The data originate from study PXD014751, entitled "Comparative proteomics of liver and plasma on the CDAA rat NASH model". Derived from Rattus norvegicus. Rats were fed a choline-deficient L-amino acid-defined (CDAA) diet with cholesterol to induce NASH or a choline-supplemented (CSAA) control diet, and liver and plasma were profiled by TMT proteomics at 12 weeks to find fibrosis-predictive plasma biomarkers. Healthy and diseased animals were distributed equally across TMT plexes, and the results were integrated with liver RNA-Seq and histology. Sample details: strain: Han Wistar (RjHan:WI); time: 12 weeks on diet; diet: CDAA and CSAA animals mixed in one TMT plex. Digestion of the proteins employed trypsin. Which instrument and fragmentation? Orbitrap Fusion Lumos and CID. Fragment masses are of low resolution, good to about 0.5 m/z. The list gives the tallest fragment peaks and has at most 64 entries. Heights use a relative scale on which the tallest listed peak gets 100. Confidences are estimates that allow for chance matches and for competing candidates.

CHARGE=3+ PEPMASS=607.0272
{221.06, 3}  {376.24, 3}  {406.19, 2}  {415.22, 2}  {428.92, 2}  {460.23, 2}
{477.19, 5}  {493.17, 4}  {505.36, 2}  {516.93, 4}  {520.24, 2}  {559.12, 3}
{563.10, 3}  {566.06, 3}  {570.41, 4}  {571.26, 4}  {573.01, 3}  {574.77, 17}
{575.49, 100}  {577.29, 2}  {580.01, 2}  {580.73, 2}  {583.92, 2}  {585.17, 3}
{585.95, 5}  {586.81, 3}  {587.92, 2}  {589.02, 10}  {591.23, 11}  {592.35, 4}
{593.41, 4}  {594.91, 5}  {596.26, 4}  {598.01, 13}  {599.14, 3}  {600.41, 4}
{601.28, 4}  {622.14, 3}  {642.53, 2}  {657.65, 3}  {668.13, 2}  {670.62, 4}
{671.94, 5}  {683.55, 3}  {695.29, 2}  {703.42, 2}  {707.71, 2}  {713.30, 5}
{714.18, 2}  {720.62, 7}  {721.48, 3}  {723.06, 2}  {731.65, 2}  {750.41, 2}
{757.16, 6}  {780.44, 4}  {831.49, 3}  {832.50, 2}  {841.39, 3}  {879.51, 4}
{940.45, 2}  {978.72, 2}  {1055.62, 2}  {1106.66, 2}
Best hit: (tmt)-NLLPIVVQHVAGSSR (90%)
Mods: a TMT 6/10/11-plex tag on the N-terminus; Chemical formula: C78[13C]4H140N23[15N]O22; Calculated monoisotopic mass: 1818.0679 Da; Precursor error: -4.4 ppm; Explained intensity: 13%; Backbone bonds with an ion: 7 of 14; Protein: Myb-binding protein 1A (Mybbp1a, O35821); Taxon: Rattus norvegicus; Measured neutral mass: 1818.060 Da; Residues whose order the peaks leave open: N1-L3, P4-I5, H9-V10, G12-R15
Annotation: y4 = 406.19; y5 = 477.19; y7 = 713.30; y8 = 841.39; y9 = 940.45; y10++ = 520.24; b3 = 570.41; b5 = 780.44; b6 = 879.51; b7 = 978.72; b8 = 1106.66; b10++ = 671.94; y7 iso1 = 714.18